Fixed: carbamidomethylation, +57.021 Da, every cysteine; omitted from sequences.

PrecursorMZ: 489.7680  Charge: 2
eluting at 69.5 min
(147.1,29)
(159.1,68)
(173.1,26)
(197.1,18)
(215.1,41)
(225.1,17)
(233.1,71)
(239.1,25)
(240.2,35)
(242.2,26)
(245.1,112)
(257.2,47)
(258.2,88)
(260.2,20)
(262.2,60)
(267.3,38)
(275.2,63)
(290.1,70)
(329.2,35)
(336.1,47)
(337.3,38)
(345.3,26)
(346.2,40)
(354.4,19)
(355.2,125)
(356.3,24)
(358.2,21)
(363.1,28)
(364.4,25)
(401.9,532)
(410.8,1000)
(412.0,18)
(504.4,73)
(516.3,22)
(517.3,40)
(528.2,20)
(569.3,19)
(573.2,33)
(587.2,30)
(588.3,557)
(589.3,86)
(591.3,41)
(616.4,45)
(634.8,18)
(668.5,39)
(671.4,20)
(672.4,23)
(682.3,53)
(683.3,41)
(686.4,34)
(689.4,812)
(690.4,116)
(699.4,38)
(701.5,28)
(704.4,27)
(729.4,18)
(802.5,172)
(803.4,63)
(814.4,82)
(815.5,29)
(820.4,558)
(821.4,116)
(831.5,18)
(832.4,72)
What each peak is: {"147.1": "y1", "159.1": "b2", "257.2": "y2-H2O", "258.2": "y2-NH3", "275.2": "y2", "290.1": "b3", "401.9": "y7-H2O++", "410.8": "y7++", "504.4": "b5", "573.2": "b6-H2O", "588.3": "y5", "589.3": "y5 iso1", "591.3": "b6", "671.4": "y6-H2O", "672.4": "y6-NH3", "686.4": "b7-H2O", "689.4": "y6", "690.4": "y6 iso1", "704.4": "b7", "802.5": "y7-H2O", "814.4": "b8-H2O", "820.4": "y7", "821.4": "y7 iso1", "832.4": "b8"}
Leading candidate: SAMTISLQK - secure, 99%
PTMs: none | Theoretical neutral mass: 977.5216 Da | Mass error: -0.1 ppm | Backbone bonds with an ion: 7 of 8 | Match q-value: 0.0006 | Source protein: thymidine phosphorylase (B9G79_00445, A0A1Z3N3V4) | Organism: Bdellovibrio bacteriovorus | Measured neutral mass: 977.521 Da | Order not fixed by the main ion series: S1-A2

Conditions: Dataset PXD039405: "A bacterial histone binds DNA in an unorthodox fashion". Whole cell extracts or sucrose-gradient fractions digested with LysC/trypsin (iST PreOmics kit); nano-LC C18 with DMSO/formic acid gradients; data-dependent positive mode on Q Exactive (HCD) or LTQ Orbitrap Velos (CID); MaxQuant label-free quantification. Conditions of this sample: organism: Bdellovibrio bacteriovorus; material: cells; extract: sucrose gradient top fraction (soluble cytosolic proteins); method: LTQ Orbitrap Velos, CID, 120 min stepped gradient. Digestion of the proteins employed trypsin. Dissociation method: CID. Fragment masses are of low resolution, good to about 0.5 m/z.